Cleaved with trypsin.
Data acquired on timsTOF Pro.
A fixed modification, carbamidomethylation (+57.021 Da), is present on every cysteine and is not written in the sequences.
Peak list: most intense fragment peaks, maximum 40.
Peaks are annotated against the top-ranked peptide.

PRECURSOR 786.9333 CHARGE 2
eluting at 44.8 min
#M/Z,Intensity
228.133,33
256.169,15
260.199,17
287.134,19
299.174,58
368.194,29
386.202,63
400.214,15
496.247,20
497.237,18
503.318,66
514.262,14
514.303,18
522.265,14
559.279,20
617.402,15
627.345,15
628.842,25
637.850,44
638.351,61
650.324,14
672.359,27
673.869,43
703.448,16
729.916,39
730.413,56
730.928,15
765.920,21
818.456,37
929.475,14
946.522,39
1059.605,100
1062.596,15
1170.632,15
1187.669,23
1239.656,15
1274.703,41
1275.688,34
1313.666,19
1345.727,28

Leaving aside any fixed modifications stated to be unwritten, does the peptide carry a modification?
Yes, it carries carbamylation on the N-terminus.

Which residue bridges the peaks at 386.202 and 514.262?
With a residue mass of 128.059, glutamine (Q) matches the gap of 128.060.

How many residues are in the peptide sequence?
Its length is 14 residues.

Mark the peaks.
[(260.199, "y2"), (503.318, "y4"), (703.448, "y6"), (818.456, "y7"), (946.522, "y8"), (1059.605, "y9"), (1187.669, "y10"), (1274.703, "y11"), (637.850, "y11 2+"), (1345.727, "y12"), (729.916, "y13 2+"), (228.133, "b2"), (299.174, "b3"), (386.202, "b4"), (514.262, "b5"), (627.345, "b6"), (1313.666, "b12"), (929.475, "y8-NH3"), (1170.632, "y10-NH3"), (628.842, "y11-H2O 2+"), (368.194, "b4-H2O"), (496.247, "b5-H2O"), (497.237, "b5-NH3"), (287.134, "internal ASQ"), (638.351, "y11 2+ iso1"), (730.413, "y13 2+ iso1")]

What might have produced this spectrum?
[+43.0058]-ALASQLQDSLKDLK [0.90]

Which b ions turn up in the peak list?
b2, b3, b4, b5, b6 and b12.